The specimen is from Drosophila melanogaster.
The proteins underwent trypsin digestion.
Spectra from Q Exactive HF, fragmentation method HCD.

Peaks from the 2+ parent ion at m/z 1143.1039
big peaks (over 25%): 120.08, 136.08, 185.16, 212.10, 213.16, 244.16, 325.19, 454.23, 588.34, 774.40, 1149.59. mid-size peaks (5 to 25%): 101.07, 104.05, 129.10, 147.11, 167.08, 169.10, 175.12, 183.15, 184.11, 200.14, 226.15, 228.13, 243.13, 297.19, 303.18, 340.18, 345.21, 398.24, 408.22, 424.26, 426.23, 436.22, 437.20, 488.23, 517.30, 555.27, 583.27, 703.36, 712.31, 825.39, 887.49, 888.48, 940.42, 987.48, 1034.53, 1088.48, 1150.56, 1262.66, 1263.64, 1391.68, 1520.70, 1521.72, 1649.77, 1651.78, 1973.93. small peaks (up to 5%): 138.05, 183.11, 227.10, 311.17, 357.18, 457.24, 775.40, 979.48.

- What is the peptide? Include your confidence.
  VIVPNIEEELDFLADATATPK
Posterior probability: 0.99

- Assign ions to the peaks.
  120.08  imm F
129.10  y1-H2O
147.11  y1
184.11  int. PN-CO
185.16  a2
200.14  int. NI-CO
212.10  int. PN
213.16  b2
226.15  y2-H2O
228.13  int. NI
243.13  int. IE
244.16  y2
311.17  int. VPN
325.19  int. PNI
345.21  y3
357.18  int. NIE
398.24  y4-H2O
424.26  int. IVPN
454.23  int. PNIE
517.30  y5
583.27  int. PNIEE
588.34  y6
703.36  y7
712.31  int. PNIEEE
774.40  y8
825.39  y15²⁺
887.49  y9
987.48  y18²⁺
1034.53  y10
1149.59  y11
1262.66  y12
1391.68  y13
1649.77  y15
1973.93  y18